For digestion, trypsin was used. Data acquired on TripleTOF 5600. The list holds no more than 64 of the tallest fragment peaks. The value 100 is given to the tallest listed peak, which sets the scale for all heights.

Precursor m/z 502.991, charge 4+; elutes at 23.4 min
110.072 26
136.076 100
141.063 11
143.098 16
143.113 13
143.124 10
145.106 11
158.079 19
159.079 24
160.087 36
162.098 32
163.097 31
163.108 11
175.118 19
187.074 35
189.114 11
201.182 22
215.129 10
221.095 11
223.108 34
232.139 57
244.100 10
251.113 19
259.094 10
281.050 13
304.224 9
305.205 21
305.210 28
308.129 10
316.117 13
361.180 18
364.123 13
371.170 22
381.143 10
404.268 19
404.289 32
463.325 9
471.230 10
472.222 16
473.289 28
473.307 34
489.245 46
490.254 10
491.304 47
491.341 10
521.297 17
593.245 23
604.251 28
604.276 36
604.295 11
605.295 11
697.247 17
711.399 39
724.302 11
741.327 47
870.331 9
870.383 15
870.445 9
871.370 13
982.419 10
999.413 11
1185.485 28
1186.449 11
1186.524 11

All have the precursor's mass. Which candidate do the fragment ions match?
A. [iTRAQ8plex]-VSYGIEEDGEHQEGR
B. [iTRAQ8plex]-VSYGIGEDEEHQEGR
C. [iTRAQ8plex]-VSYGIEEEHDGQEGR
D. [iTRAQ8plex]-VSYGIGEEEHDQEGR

Best fit: D
Counting the matched b and y ions gives 8 for A, 9 for B, 8 for C and 13 for D.

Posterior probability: 0.99
Matched peaks: {"imm. Y": 136.076, "y2": 232.139, "y6": 741.327, "b2": 491.304, "y4": 489.245, "b4": 711.399, "y5": 604.276, "b2-H2O": 473.307, "tag ion": 305.210, "y10": 1185.485, "imm. H": 110.072, "y10^2": 593.245, "y6^2": 371.170, "y1": 175.118, "y3": 361.180, "y4-NH3": 472.222, "y7": 870.383, "internal-GEE": 316.117, "y8": 999.413, "y6-NH3": 724.302, "internal-EE": 259.094, "y4-H2O": 471.230, "a2": 463.325}